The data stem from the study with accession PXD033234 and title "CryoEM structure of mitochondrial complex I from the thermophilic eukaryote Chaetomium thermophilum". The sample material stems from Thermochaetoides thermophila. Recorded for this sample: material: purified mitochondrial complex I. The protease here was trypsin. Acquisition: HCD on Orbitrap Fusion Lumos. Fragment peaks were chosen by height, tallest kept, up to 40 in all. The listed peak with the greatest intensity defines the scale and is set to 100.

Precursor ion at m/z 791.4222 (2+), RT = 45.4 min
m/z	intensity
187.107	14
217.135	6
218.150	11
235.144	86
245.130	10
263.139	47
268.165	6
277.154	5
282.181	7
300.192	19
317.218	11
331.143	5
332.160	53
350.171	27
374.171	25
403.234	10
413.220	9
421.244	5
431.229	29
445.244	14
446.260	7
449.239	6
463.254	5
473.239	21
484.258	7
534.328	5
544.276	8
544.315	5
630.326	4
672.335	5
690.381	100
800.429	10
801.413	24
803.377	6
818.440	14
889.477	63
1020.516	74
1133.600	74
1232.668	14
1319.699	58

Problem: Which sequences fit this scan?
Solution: YVSVLMAQPFEVAK
Conf.: 99%

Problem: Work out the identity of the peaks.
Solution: y2 +AK (218.150), y3 +V (317.218), y4 +E (446.260), y6 +PF (690.381), y7 +Q (818.440), y8 +A (889.477), y8^2 (445.244), y9 +M (1020.516), y10 +L (1133.600), y11 +V (1232.668), y12 +S (1319.699), b2 +YV (263.139), b3 +S (350.171), b4 +V (449.239), y3-NH3 (300.192), y7-H2O (800.429), y7-NH3 (801.413), b2-H2O (245.130), b3-H2O (332.160), b4-H2O (431.229), b5-H2O (544.315), a2 (235.144), a4 (421.244), internal-VS (187.107), internal-MAQ (331.143), internal-PFE (374.171), internal-PFEV (473.239), internal-PFEVA (544.276)

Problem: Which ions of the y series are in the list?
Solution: y2, y3, y4, y6, y7, y8, y9, y10, y11 and y12.

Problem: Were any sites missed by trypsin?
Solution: It has none.

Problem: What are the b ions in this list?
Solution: b2, b3 and b4.

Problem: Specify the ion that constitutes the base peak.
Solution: Identity of m/z 690.381: y6 - the last 6 residues (PFEVAK), charge 1+.